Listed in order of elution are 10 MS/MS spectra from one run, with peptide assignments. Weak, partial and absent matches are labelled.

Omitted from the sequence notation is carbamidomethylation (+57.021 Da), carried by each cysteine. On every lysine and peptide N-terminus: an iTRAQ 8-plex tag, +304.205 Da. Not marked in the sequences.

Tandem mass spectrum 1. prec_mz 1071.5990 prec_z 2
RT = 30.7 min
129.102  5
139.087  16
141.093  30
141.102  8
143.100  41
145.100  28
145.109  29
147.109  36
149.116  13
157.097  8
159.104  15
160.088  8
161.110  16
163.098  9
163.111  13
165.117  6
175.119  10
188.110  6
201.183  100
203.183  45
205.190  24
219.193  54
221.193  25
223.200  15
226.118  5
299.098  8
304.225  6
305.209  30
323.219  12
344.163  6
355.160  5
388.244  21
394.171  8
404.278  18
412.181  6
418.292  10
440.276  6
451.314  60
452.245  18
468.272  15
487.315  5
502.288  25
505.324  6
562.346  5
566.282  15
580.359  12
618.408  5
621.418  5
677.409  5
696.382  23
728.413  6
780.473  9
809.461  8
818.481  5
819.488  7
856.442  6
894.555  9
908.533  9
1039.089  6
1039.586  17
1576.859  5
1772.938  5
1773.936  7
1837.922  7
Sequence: M(ox)NPQESLLQSIEK picked at isotope +1 [0.65]; M(ox)NPQ(deam)ESLLQSIEK [0.05]; another sequence or form [0.30]
The 1 Da shift has two readings: isotope or deamidation.
Interpreted peaks (top candidate):
305.21: cleaved tag
451.31: y1
452.25: b1
502.29: b2-CH4SO
562.35: y2-H2O
566.28: b2
580.36: y2
780.47: y4
856.44: b5-CH4SO
908.53: y5
1039.09: prec-CH4SO 2+
1039.59: prec-CH4SO 2+ isotope

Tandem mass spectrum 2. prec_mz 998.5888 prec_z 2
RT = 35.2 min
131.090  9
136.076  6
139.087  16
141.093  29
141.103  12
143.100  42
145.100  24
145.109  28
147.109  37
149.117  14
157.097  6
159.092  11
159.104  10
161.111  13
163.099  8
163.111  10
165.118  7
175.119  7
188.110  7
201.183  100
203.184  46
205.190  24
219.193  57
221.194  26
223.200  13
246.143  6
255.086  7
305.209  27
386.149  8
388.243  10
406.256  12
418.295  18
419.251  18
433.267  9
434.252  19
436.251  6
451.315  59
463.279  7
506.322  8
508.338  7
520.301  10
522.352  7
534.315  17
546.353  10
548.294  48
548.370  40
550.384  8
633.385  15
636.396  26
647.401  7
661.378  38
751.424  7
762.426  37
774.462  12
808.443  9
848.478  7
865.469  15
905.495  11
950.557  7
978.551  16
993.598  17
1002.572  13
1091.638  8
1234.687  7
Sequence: ENIIIDPGIGFAK picked at isotope +1 [0.98]
Order not shown by the fragments: I5-D6, P7-F11
Interpreted peaks:
305.21: cleaved tag
406.26: a1
434.25: b1
451.32: y1
520.30: a2
522.35: y2
548.29: b2
633.39: a3
661.38: b3
774.46: b4
993.60: y7
1002.57: b6

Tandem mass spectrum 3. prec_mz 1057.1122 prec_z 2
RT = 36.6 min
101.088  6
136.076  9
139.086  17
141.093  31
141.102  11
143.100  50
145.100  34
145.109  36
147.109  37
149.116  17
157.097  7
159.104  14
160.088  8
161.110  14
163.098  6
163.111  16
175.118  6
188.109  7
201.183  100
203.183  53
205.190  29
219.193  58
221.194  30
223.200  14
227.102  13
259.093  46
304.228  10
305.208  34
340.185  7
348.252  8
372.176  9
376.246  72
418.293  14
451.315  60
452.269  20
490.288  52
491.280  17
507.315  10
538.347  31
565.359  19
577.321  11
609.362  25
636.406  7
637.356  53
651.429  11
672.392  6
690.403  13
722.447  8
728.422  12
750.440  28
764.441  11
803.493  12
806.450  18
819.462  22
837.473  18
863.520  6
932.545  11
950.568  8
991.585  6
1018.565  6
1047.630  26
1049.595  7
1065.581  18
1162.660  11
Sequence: ANFISIN(deam)GPELLSK picked at isotope +1 [0.90]
Order not shown by the fragments: G8-L11
Interpreted peaks:
305.21: cleaved tag
340.19: internal-PEL
348.25: a1
376.25: b1
451.32: y1
490.29: b2
538.35: y2
609.36: a3
637.36: b3
651.43: y3
722.45: a4
750.44: b4
819.46: b5-H2O
837.47: b5
932.55: b6-H2O
1047.63: y7
1065.58: b7
1162.66: y8

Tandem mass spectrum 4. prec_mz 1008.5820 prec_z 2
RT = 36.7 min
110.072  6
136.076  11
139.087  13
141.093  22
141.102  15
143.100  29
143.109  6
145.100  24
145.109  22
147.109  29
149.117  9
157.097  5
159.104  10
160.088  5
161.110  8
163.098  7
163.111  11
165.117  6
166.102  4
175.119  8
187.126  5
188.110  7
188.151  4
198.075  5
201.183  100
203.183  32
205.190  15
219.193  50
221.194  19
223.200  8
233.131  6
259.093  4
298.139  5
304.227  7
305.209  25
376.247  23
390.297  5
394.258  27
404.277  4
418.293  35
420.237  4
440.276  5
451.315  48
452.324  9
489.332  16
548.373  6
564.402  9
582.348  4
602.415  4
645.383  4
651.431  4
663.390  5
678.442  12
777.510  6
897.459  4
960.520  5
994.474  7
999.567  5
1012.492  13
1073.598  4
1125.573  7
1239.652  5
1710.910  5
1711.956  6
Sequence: ASFSAEDLLVNLK picked at isotope +1 [0.99]
Order not shown by the fragments: S2-E6
Interpreted peaks:
305.21: cleaved tag
376.25: b1
451.32: y1
564.40: y2
582.35: a3
678.44: y3
777.51: y4
897.46: b6
994.47: b7-H2O
999.57: prec-NH3 2+
1012.49: b7
1125.57: b8

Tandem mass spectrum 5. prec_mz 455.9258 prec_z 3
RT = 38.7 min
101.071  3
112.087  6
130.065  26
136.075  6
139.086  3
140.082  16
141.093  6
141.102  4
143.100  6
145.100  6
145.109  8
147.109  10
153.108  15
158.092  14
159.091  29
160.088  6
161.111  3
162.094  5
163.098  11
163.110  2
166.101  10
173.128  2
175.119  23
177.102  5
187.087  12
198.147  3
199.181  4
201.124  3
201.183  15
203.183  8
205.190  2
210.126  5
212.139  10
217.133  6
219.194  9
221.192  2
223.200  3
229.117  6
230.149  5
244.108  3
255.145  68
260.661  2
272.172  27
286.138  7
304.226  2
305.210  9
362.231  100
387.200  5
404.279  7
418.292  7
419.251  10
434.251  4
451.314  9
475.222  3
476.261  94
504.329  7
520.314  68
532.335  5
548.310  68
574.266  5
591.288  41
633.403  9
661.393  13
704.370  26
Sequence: GWILDGFPR picked at isotope +1 [0.99]
Order not shown by the fragments: none
Interpreted peaks:
112.09: immonium R-NH3
158.09: y1-NH3
159.09: immonium W
175.12: y1
201.12: internal-LD-CO
210.13: y3 2+
229.12: internal-LD
255.15: y2-NH3
272.17: y2
286.14: internal-LDG
305.21: cleaved tag
362.23: b1
476.26: y4
520.31: a2
548.31: b2
574.27: y5-NH3
591.29: y5
633.40: a3
661.39: b3
704.37: y6

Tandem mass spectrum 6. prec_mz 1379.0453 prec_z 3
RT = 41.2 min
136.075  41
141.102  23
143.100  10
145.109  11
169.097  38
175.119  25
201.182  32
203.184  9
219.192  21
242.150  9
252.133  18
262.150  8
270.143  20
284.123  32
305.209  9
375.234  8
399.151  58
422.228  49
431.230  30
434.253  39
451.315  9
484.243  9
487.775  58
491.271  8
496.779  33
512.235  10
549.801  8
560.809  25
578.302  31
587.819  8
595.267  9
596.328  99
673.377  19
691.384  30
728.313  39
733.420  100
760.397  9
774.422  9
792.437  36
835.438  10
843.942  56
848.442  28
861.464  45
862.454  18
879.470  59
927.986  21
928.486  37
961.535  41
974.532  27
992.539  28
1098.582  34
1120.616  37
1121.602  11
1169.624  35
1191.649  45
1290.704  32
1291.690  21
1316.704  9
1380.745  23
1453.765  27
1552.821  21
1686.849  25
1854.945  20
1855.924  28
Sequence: EGSITSIQAVYVPADDLTDPAPATTFAHLDGTTVLSR picked at isotope +1 [0.99]
Order not shown by the fragments: V12-D19, P20-A21, P22-T25, G31-V34
Interpreted peaks:
136.08: immonium Y
141.10: internal-PA-CO
169.10: internal-PA
175.12: y1
242.15: internal-IQ
252.13: internal-PAT-H2O
262.15: y2
270.14: internal-PAT
284.12: internal-PAD
305.21: cleaved tag
375.23: y3
399.15: internal-PADD
431.23: internal-YVPA
434.25: b1
491.27: b2
512.24: internal-PADDL
549.80: y10 2+
578.30: b3
673.38: b4-H2O
691.38: b4
733.42: y7
774.42: b5-H2O
792.44: b5
835.44: y16-NH3 2+
843.94: y16 2+
848.44: y8
861.46: b6-H2O
879.47: b6
927.99: y18 2+
928.49: y18 2+ isotope
961.54: y9
974.53: b7-H2O
992.54: b7
1098.58: y10
1120.62: b8
1169.62: y11
1191.65: b9
1290.70: b10
1316.70: y12
1453.77: b11
1686.85: y16
1854.95: y18

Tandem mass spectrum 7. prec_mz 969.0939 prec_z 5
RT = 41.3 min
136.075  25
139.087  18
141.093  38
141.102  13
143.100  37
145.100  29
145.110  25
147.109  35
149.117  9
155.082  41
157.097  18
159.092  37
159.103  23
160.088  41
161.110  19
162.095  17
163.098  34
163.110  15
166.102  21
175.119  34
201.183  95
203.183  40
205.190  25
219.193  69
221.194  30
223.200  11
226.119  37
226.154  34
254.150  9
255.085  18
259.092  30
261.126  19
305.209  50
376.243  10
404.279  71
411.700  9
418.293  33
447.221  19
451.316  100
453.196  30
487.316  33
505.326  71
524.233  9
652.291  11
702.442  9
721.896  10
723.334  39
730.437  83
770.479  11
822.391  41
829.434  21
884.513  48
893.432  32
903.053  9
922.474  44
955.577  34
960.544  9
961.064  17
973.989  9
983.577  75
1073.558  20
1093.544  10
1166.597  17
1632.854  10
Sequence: VTPQPGVPPEEAGAAVAAESSTGTWTTVWTDNLTDLDRYK picked at isotope +2 [0.60]; another sequence or form [0.40]
Interpreted peaks:
136.08: immonium Y
159.09: immonium W
254.15: internal-PGV
305.21: cleaved tag
404.28: b1
451.32: y1
453.20: internal-PPEE
487.32: b2-H2O
505.33: b2
524.23: internal-PPEEA
702.44: a4
730.44: b4
770.48: y3
829.43: y11 2+
884.51: b6
922.47: y12 2+
955.58: a7
983.58: b7

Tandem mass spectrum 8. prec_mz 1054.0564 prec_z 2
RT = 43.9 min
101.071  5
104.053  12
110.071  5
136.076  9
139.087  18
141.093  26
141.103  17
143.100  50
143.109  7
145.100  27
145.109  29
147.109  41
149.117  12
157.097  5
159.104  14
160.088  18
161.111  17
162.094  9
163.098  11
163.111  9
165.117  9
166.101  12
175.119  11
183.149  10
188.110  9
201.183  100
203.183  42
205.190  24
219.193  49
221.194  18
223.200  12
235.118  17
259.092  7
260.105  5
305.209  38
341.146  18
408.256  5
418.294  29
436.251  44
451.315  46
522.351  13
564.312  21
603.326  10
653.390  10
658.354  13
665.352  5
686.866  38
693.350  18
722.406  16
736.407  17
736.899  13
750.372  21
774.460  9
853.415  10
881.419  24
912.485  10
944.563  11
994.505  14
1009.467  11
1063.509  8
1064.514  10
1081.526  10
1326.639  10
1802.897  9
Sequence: MQEGMLSLMQMAK picked at isotope +1 [0.99]
Order not shown by the fragments: M9-Q10
Interpreted peaks:
101.07: immonium Q
104.05: immonium M
305.21: cleaved tag
408.26: a1
436.25: b1
451.32: y1
522.35: y2
564.31: b2
653.39: y3
665.35: a3
693.35: b3
750.37: b4
853.42: a5
881.42: b5
912.49: y5
994.51: b6
1063.51: b7-H2O
1064.51: b7-NH3
1081.53: b7

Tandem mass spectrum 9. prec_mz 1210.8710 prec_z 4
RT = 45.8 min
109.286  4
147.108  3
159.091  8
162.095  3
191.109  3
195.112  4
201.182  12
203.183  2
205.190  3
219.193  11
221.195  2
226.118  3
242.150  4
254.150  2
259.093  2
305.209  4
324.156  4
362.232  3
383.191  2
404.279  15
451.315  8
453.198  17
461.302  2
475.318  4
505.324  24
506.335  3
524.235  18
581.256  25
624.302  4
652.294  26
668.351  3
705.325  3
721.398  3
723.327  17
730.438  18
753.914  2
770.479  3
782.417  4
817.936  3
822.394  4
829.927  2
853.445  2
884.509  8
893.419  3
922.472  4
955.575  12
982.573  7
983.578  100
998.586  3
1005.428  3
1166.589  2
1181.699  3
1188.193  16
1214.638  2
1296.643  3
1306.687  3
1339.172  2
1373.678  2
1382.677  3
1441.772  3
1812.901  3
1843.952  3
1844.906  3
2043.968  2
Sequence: VTPQPGVPPEEAGAAVAAESSTGTWTTVWTDNLTDLDRYK picked at isotope +1 [0.90]
Order not shown by the fragments: P3-Q4, P5-G6, P8-E19, S21-V28, W29-D31, N32-D35, L36-D37, R38-Y39
Interpreted peaks:
159.09: immonium W
195.11: internal-PP
226.12: internal-PQ
242.15: internal-AAV
254.15: internal-PGV
259.09: internal-EE
305.21: cleaved tag
324.16: internal-PPE
404.28: b1
451.32: y1
453.20: internal-PPEE
505.32: b2
524.24: internal-PPEEA
581.26: internal-PPEEAG
721.40: y9 2+
730.44: b4
770.48: y3
884.51: b6
922.47: y12 2+
983.58: b7
998.59: y5
1339.17: y20 2+
1373.68: y21-H2O 2+
1382.68: y21 2+
1441.77: y9
1843.95: y12

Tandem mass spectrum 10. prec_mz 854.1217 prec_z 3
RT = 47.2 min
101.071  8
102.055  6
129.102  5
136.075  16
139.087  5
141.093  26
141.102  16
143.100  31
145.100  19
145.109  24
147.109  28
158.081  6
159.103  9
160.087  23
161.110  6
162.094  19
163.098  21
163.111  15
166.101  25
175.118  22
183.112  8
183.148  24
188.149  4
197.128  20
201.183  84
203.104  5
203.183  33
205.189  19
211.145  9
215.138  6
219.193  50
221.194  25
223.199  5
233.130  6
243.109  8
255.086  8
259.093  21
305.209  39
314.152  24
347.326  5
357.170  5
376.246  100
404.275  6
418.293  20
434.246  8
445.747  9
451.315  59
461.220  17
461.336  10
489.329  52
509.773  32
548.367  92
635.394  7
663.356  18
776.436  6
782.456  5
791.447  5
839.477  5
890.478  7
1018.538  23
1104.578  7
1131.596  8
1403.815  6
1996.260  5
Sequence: EQTLNQLLTEMDGFSPK picked at isotope +1 [0.99]
Order not shown by the fragments: Q2-T3, L8-D12
Interpreted peaks:
101.07: immonium Q
102.06: immonium E
305.21: cleaved tag
434.25: b1
451.32: y1
548.37: y2
635.39: y3
663.36: b3
776.44: b4
782.46: y4
839.48: y5
890.48: b5
1018.54: b6
1131.60: b7

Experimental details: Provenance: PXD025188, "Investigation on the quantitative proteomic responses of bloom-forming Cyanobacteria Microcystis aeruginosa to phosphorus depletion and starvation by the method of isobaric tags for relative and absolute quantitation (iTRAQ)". Sample species: Microcystis aeruginosa. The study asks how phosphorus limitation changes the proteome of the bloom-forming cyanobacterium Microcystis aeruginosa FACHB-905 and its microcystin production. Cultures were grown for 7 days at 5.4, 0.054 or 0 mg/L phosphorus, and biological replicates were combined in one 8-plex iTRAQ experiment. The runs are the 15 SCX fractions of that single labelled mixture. Recorded for this sample: strain: FACHB-905; material: cells; medium: BG-11 with varied phosphorus; time: 7 days; mixed conditions: phosphorus 5.4 mg/L (2 replicates), 0.054 mg/L (3 replicates), 0 mg/L (3 replicates); fraction: SCX fraction 5. Enzymatic digestion was performed using trypsin. Acquisition: HCD on Q Exactive HF.